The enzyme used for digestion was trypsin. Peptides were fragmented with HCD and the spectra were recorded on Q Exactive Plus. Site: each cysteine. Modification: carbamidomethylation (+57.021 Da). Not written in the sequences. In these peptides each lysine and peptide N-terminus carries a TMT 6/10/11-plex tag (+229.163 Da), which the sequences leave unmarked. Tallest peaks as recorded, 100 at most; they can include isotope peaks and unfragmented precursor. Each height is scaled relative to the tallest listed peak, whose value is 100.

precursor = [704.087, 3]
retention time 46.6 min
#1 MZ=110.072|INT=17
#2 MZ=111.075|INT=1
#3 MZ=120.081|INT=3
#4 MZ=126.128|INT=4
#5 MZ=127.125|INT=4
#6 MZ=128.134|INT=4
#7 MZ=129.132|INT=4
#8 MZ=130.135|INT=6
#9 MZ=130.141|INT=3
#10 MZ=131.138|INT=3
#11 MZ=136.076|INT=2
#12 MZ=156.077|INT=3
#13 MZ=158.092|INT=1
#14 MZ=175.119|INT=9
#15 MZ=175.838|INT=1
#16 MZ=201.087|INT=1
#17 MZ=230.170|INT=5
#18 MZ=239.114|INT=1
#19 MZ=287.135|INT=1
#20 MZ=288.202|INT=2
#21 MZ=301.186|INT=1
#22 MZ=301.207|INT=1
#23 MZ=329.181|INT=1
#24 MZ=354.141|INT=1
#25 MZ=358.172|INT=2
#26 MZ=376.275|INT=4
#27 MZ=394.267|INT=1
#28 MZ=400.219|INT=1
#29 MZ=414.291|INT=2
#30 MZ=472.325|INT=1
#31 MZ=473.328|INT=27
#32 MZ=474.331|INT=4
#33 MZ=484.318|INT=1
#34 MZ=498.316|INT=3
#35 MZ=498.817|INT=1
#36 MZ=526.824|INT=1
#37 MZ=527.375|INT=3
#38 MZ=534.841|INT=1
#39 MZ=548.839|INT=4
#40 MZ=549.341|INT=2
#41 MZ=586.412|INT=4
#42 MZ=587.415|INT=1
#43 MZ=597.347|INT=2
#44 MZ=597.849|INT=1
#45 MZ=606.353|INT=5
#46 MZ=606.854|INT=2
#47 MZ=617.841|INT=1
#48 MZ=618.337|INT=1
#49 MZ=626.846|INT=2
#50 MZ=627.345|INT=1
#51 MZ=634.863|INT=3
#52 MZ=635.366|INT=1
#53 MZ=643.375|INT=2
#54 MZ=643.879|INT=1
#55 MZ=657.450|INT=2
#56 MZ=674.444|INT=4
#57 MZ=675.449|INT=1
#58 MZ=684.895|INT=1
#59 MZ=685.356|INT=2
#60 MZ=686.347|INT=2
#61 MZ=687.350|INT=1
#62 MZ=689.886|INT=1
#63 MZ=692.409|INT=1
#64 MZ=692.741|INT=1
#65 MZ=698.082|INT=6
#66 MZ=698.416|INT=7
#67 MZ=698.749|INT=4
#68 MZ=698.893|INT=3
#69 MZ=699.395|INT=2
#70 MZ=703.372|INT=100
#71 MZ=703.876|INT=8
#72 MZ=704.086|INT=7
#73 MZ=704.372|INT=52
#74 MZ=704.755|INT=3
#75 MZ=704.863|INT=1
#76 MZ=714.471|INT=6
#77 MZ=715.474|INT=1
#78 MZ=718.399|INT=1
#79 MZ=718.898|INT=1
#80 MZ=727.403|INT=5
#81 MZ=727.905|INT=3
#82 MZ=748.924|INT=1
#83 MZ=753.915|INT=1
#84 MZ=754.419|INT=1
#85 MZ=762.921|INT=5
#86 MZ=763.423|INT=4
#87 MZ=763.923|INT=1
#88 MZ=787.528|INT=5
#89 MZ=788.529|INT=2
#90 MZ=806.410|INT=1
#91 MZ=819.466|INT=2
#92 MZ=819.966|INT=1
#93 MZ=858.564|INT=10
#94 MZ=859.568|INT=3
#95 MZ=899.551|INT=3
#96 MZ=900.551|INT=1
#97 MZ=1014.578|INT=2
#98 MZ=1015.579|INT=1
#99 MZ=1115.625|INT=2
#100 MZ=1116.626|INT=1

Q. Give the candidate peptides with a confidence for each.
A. AILFLAHTDGQGALPK
Probability correct: 99%
Alternatives: -

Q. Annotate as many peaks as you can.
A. 110.07: imm. H; 111.08: imm. H+i; 120.08: imm. F; 126.13: reporter ion; 127.13: reporter ion; 128.13: reporter ion; 129.13: reporter ion; 130.14: reporter ion; 130.14: reporter ion; 131.14: reporter ion; 230.17: intact tag; 239.11: int HT; 301.21: b1; 354.14: int HTD; 376.28: y1; 414.29: b2; 473.33: y2; 474.33: y2+i; 498.32: b7^2; 498.82: b7^2+i; 527.38: b3; 548.84: b8^2; 549.34: b8^2+i; 586.41: y3; 587.42: y3+i; 597.35: b9-18^2; 597.85: b9-18^2+i; 606.35: b9^2; 606.85: b9^2+i; 617.84: y10-18^2; 618.34: y10-18^2+i; 626.85: y10^2; 627.35: y10^2+i; 634.86: b10^2; 635.37: b10^2+i; 657.45: y4; 674.44: b4; 675.45: b4+i; 689.89: b11-18^2; 698.08: precursor-18^3; 698.42: precursor-18^3+i; 698.75: precursor-18^3+2i; 698.89: b11^2; 699.40: b11^2+i; 704.09: precursor^3; 714.47: y5; 715.47: y5+i; 718.40: b12-18^2; 718.90: b12-18^2+i; 727.40: b12^2; 727.91: b12^2+i; 753.92: b13-18^2; 754.42: b13-18^2+i; 762.92: b13^2; 763.42: b13^2+i; 763.92: b13^2+2i; 787.53: b5; 788.53: b5+i; 819.47: b14^2; 819.97: b14^2+i; 858.56: b6; 859.57: b6+i; 899.55: y7; 900.55: y7+i; 1014.58: y8; 1015.58: y8+i; 1115.63: y9; 1116.63: y9+i

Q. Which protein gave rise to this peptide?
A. Electron transfer flavoprotein subunit alpha (E8L03_08895, A0ABX6NFP0), residues 3 to 18; it is shared, with other genes numbering 1.